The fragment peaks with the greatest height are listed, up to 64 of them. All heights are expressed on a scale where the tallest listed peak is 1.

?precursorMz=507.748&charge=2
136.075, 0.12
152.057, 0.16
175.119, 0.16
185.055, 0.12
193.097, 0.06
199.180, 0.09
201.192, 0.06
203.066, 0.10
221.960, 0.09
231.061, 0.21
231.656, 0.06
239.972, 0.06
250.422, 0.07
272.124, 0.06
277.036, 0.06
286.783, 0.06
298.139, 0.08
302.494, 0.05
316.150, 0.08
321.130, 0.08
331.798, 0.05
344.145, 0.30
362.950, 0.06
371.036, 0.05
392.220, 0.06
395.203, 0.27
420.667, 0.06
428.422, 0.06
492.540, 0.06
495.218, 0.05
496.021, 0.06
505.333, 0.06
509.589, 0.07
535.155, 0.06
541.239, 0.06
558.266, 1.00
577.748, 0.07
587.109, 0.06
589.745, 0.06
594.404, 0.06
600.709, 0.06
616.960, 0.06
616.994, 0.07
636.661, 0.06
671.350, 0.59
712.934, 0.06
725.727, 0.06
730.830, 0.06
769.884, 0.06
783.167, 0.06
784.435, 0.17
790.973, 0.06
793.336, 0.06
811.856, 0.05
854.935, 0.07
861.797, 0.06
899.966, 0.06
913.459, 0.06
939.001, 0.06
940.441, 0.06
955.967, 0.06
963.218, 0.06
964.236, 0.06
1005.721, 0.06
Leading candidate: DDLLYGYR
Match confidence: firm, 99%
Also possible: n/a
Mods: none
Molecular formula: C46H67N11O15
Monoisotopic mass: 1013.4818 Da
Explained intensity: 47%
Cleavages seen: 5 of 7
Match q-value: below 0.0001
Ions assigned:
mz,ion
136.075,immonium Y
175.119,y1+
203.066,a2+
231.061,b2+
316.150,a3+
344.145,b3+
395.203,y3+
541.239,y4-NH3+
558.266,y4+
671.350,y5+
784.435,y6+

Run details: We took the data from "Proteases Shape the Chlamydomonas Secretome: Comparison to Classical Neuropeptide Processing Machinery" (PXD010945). The sample was sourced from Chlamydomonas reinhardtii. The peptides result from digestion with trypsin. The measurements were made on Orbitrap Fusion.